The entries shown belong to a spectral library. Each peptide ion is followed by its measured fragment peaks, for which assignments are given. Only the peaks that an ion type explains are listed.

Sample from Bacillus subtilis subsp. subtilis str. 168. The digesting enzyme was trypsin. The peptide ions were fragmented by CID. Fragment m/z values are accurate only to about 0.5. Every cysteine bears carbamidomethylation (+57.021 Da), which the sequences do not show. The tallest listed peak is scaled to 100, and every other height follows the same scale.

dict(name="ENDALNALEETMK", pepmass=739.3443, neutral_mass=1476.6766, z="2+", mz=[341.17,412.17,508.41,525.32,551.28,637.28,710.33,750.43,821.46,935.47,1048.58,1234.66], intensity=[14,33,22,23,15,54,56,45,53,100,33,18], ion=["b(3)-H2O","b(4)-H2O","y(4)","b(5)-H2O","y(10)-H2O(2+)","y(5)","b(7)-H2O","y(6)","y(7)","y(8)","y(9)","y(11)"])
Estimated confidence: very high, 99%